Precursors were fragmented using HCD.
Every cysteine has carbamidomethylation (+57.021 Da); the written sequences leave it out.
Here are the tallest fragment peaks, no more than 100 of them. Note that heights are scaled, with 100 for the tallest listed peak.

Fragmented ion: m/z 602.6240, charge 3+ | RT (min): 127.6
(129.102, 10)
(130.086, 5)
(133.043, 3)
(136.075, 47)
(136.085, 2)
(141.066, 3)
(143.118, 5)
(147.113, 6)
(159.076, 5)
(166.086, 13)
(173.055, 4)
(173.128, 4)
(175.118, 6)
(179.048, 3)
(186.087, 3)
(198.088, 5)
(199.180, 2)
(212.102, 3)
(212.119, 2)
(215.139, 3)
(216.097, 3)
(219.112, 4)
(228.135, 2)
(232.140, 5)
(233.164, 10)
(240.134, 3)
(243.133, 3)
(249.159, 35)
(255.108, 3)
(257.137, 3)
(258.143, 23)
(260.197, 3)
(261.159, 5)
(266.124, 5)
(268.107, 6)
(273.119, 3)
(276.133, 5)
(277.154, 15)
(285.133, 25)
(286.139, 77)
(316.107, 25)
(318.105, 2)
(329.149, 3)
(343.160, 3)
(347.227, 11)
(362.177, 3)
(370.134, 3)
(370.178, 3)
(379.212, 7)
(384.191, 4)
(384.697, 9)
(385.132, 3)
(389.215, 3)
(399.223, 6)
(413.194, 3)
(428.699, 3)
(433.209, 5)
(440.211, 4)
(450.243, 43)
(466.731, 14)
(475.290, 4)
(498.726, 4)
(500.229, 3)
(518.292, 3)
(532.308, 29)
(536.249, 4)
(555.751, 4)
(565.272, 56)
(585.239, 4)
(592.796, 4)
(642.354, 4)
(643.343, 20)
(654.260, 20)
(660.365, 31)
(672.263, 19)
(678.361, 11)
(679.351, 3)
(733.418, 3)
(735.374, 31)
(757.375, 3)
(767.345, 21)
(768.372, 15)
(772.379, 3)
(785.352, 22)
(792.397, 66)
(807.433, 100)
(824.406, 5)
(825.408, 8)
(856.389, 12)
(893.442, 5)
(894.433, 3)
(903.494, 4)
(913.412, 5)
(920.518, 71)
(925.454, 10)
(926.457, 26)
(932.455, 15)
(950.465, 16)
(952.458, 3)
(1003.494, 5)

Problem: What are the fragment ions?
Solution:
175.12	y1
232.14	y2
379.21	y3
450.24	y4
565.27	y5
678.36	y6
735.37	y7
792.40	y8
893.44	y9
950.47	y10
285.13	b2
413.19	b3
585.24	b5
672.26	b6
785.35	b7
856.39	b8
428.70	b8(2+)
913.41	b9
536.25	b11(2+)
362.18	y3-NH3
932.46	y10-H2O
466.73	y10-H2O(2+)
1003.49	y11-H2O
654.26	b6-H2O
767.35	b7-H2O
498.73	b10-H2O(2+)
555.75	b12-H2O(2+)
257.14	a2
198.09	int. GTG-H2O
216.10	int. GTG
228.14	int. GGL
240.13	int. GSL-H2O
258.14	int. GSL
273.12	int. GTGG
276.13	int. AFG
286.14	int. GLD
343.16	int. GGLD

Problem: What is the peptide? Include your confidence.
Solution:
* FHQDGSLAGTGGLDAFGR (almost certain, 99%)

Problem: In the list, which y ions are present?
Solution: y1, y2, y3, y4, y5, y6, y7, y8, y9 and y10.